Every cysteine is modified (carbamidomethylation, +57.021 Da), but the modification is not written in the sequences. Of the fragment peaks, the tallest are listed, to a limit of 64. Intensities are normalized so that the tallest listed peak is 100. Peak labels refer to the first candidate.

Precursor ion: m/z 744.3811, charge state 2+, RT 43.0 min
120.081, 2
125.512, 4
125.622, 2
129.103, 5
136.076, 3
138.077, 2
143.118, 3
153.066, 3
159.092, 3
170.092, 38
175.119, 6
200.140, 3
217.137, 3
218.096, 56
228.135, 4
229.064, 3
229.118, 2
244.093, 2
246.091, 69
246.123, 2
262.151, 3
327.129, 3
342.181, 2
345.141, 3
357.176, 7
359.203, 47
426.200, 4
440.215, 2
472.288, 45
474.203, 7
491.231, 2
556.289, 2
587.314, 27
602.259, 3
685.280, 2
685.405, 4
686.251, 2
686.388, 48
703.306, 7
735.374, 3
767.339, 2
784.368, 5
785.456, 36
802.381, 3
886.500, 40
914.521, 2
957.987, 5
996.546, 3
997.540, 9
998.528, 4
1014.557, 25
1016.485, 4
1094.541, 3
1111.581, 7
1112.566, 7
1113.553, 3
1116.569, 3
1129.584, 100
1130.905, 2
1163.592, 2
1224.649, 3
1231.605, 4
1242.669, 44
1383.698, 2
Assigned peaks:
175.119	y1 +R
262.151	y2 +S
359.203	y3 +P
472.288	y4 +I
587.314	y5 +D
686.388	y6 +V
785.456	y7 +V
886.500	y8 +T
1014.557	y9 +Q
1129.584	y10 +D
1242.669	y11 +I
246.091	b2 +NM
474.203	b4 +ID
602.259	b5 +Q
703.306	b6 +T
802.381	b7 +V
342.181	y3-NH3
996.546	y9-H2O
1111.581	y10-H2O
1112.566	y10-NH3
556.289	y10-H2O^2
1224.649	y11-H2O
229.064	b2-NH3
784.368	b7-H2O
218.096	a2
735.374	p-H2O^2
229.118	internal ID
244.093	internal DQ
327.129	internal DQT-H2O
345.141	internal DQT
357.176	internal IDQ
Candidate sequences:
- NMIDQTVVDIPSR | almost certain, 99%
Mods: none | Molecular formula: C62H106N18O22S | Calculated mass: 1486.7450 Da | Explained intensity: 81% | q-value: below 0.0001 | Order not fixed by the main ion series: N1-M2

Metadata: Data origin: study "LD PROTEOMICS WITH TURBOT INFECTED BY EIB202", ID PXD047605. Sample from Scophthalmus maximus. The sample: material: liver lipid droplets; time: 48 hours post-injection; treatment: PBS injection (control). The protein sample was treated with trypsin for digestion. Fragmentation was carried out by HCD, with Q Exactive HF as the instrument.